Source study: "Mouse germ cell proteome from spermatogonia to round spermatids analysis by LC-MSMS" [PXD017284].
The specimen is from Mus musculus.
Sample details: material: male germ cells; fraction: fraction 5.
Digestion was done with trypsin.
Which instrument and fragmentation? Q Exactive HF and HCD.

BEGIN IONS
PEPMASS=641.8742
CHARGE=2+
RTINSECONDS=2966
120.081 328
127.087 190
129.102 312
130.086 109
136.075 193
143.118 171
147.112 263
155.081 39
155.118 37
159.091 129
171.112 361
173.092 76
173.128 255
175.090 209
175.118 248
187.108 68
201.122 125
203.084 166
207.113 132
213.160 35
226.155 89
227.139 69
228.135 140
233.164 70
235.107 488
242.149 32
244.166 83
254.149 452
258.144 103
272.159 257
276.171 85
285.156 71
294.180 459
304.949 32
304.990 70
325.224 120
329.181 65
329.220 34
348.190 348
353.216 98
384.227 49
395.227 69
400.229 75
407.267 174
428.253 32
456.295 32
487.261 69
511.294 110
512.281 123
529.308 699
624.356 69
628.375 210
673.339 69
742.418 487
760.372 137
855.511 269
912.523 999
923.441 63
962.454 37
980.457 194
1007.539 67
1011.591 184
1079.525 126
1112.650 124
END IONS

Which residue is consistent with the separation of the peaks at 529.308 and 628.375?
Spacing 99.067 -> valine (V), residue mass 99.068.

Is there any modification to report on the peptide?
None.

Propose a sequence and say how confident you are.
VATVGLNVPASVR (near certain)

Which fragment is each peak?
a2 at 143.118, internal AT-H2O at 155.081, b2 at 171.112, internal AT at 173.092, internal TV-CO at 173.128, y1 at 175.118, internal SV at 187.108, internal TV at 201.122, internal LN at 228.135, a3 at 244.166, b3-H2O at 254.149, internal TVG at 258.144, b3 at 272.159, internal GLN at 285.156, internal ATVG at 329.181, b4-H2O at 353.216, b5 at 428.253, y5-H2O at 511.294, y5-NH3 at 512.281, y5 at 529.308, y6 at 628.375, y7 at 742.418, y9 at 912.523, y10 at 1011.591

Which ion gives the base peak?
m/z 912.523, ion y9, the last 9 residues (GLNVPASVR), charge 1+.

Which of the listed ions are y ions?
y1, y5, y6, y7, y9 and y10.

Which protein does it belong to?
Cytochrome b-c1 complex subunit Rieske, mitochondrial (Uqcrfs1, Q9CR68), residues 65 to 77.

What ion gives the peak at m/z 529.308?
m/z 529.308 is assigned as y5, that is, the last 5 residues (PASVR), charge 1+.